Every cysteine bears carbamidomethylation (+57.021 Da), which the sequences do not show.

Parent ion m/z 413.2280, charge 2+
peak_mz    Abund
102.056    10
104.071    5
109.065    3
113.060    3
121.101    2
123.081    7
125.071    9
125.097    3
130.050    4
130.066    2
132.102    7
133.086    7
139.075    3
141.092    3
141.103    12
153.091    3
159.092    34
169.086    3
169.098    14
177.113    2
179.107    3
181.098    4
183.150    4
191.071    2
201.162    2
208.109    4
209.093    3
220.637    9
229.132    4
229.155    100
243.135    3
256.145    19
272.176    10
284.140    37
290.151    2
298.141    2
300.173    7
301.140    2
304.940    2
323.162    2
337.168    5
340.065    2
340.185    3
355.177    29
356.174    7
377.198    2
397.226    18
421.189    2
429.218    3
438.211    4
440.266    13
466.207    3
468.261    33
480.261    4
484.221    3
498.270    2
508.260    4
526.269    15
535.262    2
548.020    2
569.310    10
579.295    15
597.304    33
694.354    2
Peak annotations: y1 +L = 132.102, y2 +P = 229.155, b2 +AP = 169.098, b3 +W = 355.177, b4 +L = 468.261, b5 +E = 597.304, b6 +P = 694.354, y3-H2O = 340.185, b3-H2O = 337.168, b5-H2O = 579.295, a2 = 141.103, a4 = 440.266, a5 = 569.310, LE internal = 243.135, PW-CO internal = 256.145, WL-CO internal = 272.176, PW internal = 284.140, WL internal = 300.173, PWL internal = 397.226, PWLE internal = 526.269, imm E = 102.056, imm W = 159.092
Likeliest peptide: APWLEPL
Assignment confidence: high
Modifications: none | Chemical formula: C41H60N8O10 | Calculated monoisotopic mass: 824.4432 Da | Mass error: -2.2 ppm | Intensity explained: 74% | Bond coverage: 5 of 6 | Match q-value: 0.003 | Protein: Photosystem II CP43 reaction center protein (psbC, P06414) | Organism: Marchantia polymorpha | Neutral mass: 824.441 Da | Peptide ends: one end was not made by the enzyme | Residues whose order the peaks leave open: A1-P2

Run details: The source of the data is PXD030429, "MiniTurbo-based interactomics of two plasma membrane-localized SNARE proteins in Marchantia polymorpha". The sample was prepared from Marchantia polymorpha. Protein digestion was performed with trypsin. Data were collected with HCD fragmentation on Q Exactive.